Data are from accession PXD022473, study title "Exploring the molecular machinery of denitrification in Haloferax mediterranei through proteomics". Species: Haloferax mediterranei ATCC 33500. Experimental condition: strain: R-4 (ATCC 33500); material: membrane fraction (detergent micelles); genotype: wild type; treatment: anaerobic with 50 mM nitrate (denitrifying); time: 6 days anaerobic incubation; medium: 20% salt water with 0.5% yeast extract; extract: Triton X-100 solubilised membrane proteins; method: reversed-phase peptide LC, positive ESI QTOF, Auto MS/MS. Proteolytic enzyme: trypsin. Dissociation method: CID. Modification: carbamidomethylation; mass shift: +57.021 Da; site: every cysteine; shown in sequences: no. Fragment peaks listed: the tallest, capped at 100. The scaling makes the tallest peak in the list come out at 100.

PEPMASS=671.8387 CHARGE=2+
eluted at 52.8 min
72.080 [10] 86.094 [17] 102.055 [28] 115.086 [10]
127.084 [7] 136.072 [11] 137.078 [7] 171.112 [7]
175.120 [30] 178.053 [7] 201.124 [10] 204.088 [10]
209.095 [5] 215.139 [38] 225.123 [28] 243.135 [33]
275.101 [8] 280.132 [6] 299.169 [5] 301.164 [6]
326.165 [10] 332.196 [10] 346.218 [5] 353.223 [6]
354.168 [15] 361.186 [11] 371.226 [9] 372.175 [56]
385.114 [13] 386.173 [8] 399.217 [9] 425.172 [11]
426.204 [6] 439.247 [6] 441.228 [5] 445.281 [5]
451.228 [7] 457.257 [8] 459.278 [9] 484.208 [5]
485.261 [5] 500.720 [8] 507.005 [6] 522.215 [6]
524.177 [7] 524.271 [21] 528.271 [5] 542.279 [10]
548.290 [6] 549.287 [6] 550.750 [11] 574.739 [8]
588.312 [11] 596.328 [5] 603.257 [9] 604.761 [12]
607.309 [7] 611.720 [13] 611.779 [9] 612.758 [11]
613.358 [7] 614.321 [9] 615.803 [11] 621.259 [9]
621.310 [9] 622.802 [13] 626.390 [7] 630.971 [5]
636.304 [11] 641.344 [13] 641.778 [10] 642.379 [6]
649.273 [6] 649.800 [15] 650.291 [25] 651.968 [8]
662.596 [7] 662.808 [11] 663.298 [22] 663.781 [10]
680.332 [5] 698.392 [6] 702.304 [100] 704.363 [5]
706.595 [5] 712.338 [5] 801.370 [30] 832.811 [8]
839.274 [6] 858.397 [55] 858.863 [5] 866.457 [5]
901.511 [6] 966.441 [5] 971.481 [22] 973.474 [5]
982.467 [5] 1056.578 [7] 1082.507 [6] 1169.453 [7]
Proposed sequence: EIEIGVPDEEGR, 0.90
Elemental formula: C56H91N15O23
Calculated mass: 1341.6412 Da
Error: +16.1 ppm
Intensity explained: 47%
Bond coverage: 8 of 11
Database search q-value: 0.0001
Protein: AAA family ATPase (aaa, I3R764)
Residues: 351-362
Protein's organism: Haloferax mediterranei
Observed mass: 1341.663 Da
Fragment matches: 175.120 y1, 361.186 y3, 702.304 y6, 801.370 y7, 858.397 y8, 971.481 y9, 607.309 y11²⁺, 243.135 b2, 372.175 b3, 485.261 b4, 542.279 b5, 641.344 b6, 982.467 b9, 1082.507 y10-H2O, 225.123 b2-H2O, 354.168 b3-H2O, 524.271 b5-H2O, 102.055 a1, 215.139 a2, 613.358 a6, 171.112 internal-IG, 72.080 imm(V), 86.094 imm(L/I)